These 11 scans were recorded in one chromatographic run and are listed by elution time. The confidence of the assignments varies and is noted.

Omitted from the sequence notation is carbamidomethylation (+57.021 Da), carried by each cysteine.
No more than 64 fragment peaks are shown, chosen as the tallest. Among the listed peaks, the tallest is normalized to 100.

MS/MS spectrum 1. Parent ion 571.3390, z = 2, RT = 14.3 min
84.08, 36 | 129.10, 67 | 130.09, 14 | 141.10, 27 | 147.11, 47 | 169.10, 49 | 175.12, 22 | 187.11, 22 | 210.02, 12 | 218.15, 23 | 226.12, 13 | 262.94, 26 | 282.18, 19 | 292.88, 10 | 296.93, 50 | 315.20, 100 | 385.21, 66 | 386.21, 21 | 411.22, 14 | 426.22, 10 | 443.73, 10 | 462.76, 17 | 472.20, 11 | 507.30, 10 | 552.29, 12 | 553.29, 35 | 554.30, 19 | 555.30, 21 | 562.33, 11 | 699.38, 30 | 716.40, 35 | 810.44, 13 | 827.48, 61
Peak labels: 147.11 -> y(1), 218.15 -> y(2), 315.20 -> y(3), 699.38 -> b(6), 827.48 -> b(7), 462.76 -> b(8)++, 129.10 -> y(1)-H2O, 130.09 -> y(1)-NH3, 810.44 -> b(7)-NH3, 562.33 -> parent-H2O++, 84.08 -> Imm-K-NH3
Matches:
  REVLSNKPAK, fairly confident

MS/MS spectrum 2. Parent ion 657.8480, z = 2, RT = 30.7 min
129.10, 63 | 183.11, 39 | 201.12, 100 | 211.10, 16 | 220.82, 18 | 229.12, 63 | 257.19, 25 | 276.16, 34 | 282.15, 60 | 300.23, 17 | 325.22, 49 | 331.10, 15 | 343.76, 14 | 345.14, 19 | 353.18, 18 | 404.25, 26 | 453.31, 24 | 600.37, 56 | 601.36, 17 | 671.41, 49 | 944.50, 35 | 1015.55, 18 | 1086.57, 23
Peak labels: 276.16 -> y(2), 404.25 -> y(3), 600.37 -> y(5), 671.41 -> y(6), 944.50 -> y(9), 1015.55 -> y(10), 1086.57 -> y(11), 229.12 -> b(2), 211.10 -> b(2)-H2O, 282.15 -> b(3)-H2O, 353.18 -> b(4)-H2O, 201.12 -> a(2), 325.22 -> internal PVK, 345.14 -> internal ASAD
Matches:
  EVAASADAPVKKE, confident

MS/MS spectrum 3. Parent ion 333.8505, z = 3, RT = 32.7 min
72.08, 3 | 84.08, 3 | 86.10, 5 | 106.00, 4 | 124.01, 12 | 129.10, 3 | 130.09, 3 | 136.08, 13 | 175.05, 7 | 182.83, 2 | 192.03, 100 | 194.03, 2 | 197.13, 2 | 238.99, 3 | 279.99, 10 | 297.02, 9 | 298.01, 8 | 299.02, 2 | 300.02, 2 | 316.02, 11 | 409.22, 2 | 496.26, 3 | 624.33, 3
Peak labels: 496.26 -> y(4), 624.33 -> y(5), 72.08 -> Imm-V, 86.10 -> Imm-L/I, 136.08 -> Imm-Y
Matches:
  YLVQSPHR, fairly confident

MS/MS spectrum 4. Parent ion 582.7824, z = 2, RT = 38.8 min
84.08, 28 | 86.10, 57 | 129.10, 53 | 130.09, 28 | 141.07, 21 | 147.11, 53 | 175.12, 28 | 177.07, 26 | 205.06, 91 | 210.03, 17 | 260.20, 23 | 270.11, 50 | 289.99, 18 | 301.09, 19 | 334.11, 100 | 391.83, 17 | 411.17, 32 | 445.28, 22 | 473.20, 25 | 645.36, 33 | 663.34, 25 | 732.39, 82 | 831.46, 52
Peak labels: 147.11 -> y(1), 260.20 -> y(2), 445.28 -> y(4), 645.36 -> y(6), 732.39 -> y(7), 831.46 -> y(8), 205.06 -> b(2), 334.11 -> b(3), 129.10 -> y(1)-H2O, 130.09 -> y(1)-NH3, 141.07 -> b(2)-CH4SO, 270.11 -> b(3)-CH4SO, 177.07 -> a(2), 84.08 -> Imm-K-NH3, 86.10 -> Imm-L/I
Matches:
  M[+15.9949]GEVSAENALK, confident

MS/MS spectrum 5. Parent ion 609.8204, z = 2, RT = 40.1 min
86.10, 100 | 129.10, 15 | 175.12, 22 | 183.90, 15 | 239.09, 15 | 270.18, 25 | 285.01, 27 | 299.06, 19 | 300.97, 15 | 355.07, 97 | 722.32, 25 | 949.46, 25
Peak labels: 722.32 -> y(7), 949.46 -> y(9), 270.18 -> b(3), 129.10 -> a(2), 86.10 -> Imm-L/I
Matches:
  VGLLNNGTESSK, tentative

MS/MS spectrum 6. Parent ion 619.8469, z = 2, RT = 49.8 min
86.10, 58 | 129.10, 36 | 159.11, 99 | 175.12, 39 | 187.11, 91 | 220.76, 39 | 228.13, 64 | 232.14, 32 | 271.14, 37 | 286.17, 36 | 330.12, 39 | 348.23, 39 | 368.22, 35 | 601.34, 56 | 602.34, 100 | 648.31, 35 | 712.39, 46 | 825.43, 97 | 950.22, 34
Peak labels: 175.12 -> y(1), 232.14 -> y(2), 187.11 -> b(2), 286.17 -> b(3), 159.11 -> a(2), 86.10 -> Imm-L/I
Matches:
  SVVQLTIHEGR, fairly confident

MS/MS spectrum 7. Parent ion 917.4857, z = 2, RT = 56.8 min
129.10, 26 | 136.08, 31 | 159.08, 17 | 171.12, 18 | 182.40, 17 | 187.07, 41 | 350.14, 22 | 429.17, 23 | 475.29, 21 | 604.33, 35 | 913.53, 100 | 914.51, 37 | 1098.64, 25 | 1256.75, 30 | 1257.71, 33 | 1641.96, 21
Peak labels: 475.29 -> y(4), 604.33 -> y(5), 913.53 -> y(8), 1098.64 -> y(10), 1256.75 -> y(12), 187.07 -> b(2), 129.10 -> y(1)-H2O, 159.08 -> a(2), 136.08 -> Imm-Y
Matches:
  GEIYDASGKPLVENTLK, tentative
  GEIYDASGKPLVENTIK, tentative

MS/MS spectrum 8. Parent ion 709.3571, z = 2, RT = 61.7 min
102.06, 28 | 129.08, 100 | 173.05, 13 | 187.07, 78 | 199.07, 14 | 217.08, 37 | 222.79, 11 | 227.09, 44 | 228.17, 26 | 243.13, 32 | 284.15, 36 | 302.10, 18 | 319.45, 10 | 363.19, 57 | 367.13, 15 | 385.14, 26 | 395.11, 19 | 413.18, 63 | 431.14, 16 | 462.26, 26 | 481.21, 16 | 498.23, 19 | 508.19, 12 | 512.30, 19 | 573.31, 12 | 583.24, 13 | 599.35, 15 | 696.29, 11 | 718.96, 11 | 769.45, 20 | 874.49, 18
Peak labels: 363.19 -> y(3), 462.26 -> y(4), 874.49 -> y(8), 302.10 -> b(3), 431.14 -> b(4), 583.24 -> b(6)-H2O, 102.06 -> a(1), 217.08 -> a(2)
Matches:
  EDGEIGLLEVKES, fairly confident

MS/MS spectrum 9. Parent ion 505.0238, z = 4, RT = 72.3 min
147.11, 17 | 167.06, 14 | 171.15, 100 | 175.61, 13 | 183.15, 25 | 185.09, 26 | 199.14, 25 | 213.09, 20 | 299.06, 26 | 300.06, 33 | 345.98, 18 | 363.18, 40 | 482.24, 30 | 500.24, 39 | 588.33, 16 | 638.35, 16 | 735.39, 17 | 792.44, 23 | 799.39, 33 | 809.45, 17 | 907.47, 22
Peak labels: 147.11 -> y(1), 363.18 -> y(3), 500.24 -> y(4), 799.39 -> y(7), 199.14 -> b(2), 638.35 -> b(13)++, 482.24 -> y(4)-H2O, 171.15 -> a(2), 185.09 -> internal DP-CO, 213.09 -> internal DP
Matches:
  VVDPLGRPVDGLGEIHTDK, fairly confident

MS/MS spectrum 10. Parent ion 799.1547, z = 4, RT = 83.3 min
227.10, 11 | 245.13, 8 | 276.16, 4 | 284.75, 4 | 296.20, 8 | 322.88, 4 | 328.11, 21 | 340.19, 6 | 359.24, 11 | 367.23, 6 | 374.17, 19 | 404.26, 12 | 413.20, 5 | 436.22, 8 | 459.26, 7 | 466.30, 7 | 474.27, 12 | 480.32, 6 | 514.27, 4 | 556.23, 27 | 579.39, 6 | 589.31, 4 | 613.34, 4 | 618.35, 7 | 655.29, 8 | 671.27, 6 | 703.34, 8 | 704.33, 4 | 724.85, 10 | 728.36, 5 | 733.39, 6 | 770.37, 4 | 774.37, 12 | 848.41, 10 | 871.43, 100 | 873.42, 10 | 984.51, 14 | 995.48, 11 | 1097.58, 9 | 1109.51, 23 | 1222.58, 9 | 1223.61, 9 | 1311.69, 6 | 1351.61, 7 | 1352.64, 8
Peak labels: 359.24 -> y(3), 474.27 -> y(4), 703.34 -> y(6), 774.37 -> y(7), 871.43 -> y(8), 436.22 -> y(8)++, 984.51 -> y(9), 1097.58 -> y(10), 1311.69 -> y(12), 728.36 -> y(27)++++, 480.32 -> b(5), 579.39 -> b(6), 296.20 -> internal PVV, 328.11 -> internal DPD, 367.23 -> internal GIPV, 514.27 -> internal PVVAM[+15.9949], 556.23 -> internal PDDID, 613.34 -> internal PVVAM[+15.9949]V
Matches:
  LGIPVVAM[+15.9949]VDTNTDPDDIDVIIPANDDAIR, fairly confident

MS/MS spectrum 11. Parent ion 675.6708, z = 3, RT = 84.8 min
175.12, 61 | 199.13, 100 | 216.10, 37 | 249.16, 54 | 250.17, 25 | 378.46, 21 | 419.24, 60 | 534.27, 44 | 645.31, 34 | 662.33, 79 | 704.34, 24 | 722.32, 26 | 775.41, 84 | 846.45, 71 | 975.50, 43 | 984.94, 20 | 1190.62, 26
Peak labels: 175.12 -> y(1), 419.24 -> y(3), 534.27 -> y(4), 662.33 -> y(5), 775.41 -> y(6), 846.45 -> y(7), 975.50 -> y(8), 645.31 -> y(5)-NH3, 249.16 -> a(2), 216.10 -> internal SQ
Matches:
  IYGTASEISQEALQDIMR, fairly confident

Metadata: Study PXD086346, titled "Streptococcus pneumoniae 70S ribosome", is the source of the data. Origin (species): Streptococcus pneumoniae TIGR4. Experimental condition: strain: TIGR4; material: purified 70S ribosome; extract: in-gel trypsin digest, three gel slices. Protease used: trypsin. The peptides were measured on Q Exactive HF.